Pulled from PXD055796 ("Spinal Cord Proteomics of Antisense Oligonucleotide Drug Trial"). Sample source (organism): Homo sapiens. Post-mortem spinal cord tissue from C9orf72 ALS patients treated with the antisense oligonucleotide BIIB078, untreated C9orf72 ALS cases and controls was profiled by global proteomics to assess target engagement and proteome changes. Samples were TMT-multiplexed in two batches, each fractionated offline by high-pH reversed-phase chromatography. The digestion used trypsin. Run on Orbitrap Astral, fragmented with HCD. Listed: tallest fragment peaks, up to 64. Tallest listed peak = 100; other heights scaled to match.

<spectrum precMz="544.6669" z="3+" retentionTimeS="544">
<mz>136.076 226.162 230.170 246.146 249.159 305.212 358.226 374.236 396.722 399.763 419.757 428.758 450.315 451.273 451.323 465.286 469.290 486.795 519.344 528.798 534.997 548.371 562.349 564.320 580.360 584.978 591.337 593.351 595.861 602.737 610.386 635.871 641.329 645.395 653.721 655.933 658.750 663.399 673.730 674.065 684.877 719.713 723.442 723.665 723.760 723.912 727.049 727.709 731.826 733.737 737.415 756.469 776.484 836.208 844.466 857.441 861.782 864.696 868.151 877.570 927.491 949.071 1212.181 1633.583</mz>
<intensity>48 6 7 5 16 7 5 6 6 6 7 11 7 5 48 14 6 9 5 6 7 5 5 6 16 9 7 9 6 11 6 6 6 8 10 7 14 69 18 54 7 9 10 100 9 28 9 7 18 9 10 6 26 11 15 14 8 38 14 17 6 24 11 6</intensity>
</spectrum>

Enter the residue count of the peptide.
The peptide is 9 residues long.

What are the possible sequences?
{"[+304.2071]-SLSAIYLEK[+304.2071]": 0.95}

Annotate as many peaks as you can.
- 136.076: immonium Y
- 226.162: y1++
- 305.212: whole tag
- 419.757: y4-H2O++
- 428.758: y4++
- 451.323: y1+
- 562.349: y2-H2O+
- 580.360: y2+
- 645.395: b4-H2O+
- 663.399: b4+
- 776.484: b5+

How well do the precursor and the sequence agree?
Calc. m/z 544.6670, error -0.1 ppm.